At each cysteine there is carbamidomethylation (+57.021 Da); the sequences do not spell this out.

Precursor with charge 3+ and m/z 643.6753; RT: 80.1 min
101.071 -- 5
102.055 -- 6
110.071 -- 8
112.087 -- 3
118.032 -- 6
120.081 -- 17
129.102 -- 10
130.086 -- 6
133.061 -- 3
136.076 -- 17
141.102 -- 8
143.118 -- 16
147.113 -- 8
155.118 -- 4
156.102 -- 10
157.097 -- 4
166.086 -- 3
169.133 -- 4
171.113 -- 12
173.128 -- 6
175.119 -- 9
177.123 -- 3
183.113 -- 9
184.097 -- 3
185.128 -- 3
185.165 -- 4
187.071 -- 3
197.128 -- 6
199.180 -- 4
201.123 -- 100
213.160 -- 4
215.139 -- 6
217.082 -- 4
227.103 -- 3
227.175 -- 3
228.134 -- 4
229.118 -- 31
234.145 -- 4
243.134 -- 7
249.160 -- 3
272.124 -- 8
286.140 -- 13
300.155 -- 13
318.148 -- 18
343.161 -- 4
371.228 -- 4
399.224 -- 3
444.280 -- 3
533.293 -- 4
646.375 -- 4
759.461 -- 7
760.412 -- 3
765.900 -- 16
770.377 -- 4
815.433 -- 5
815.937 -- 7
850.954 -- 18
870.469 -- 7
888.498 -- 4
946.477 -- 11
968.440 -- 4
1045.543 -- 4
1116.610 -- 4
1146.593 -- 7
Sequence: DIAVGDIVTVGECRPLSK
Probability: 99%
PTMs: only the fixed ones
Formula: C82H141N23O28S
Error: +0.2 ppm
Share of listed intensity explained: 62%
Bond coverage: 10 of 17
Source protein: Small ribosomal subunit protein uS17 (bma-rps-11, A0A0J9XUF9)
Protein positions: 119-136
Measured neutral mass: 1928.004 Da
Residues whose order the peaks leave open: D1-I2, G5-V8, G11-E12, C13-R14, P15-L16
Labelled peaks:
102.055 → imm(E)
112.087 → imm(R-NH3)
129.102 → y1-H2O
130.086 → y1-NH3
143.118 → int. AV-CO
147.113 → y1
157.097 → int. VG
171.113 → int. AV
185.128 → int. IA
185.165 → int. IV-CO
187.071 → int. GE
201.123 → a2
213.160 → int. IV
228.134 → int. AVG
229.118 → b2
234.145 → y2
272.124 → int. VGD
286.140 → int. GDI
300.155 → b3
343.161 → int. AVGD
371.228 → a4
399.224 → b4
444.280 → y4
760.412 → y6
765.900 → y14++
815.433 → y15++
815.937 → y15++ iso1
850.954 → y16++
946.477 → y8
1045.543 → y9
1146.593 → y10

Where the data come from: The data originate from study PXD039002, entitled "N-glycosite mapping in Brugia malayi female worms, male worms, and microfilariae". In terms of species, the sample is from Brugia malayi. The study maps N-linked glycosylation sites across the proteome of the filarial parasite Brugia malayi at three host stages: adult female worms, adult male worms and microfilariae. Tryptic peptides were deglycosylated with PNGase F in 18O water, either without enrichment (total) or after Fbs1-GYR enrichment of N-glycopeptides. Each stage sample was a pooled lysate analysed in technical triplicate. Cleavage enzyme: trypsin. Instrument = Q Exactive; fragmentation = HCD.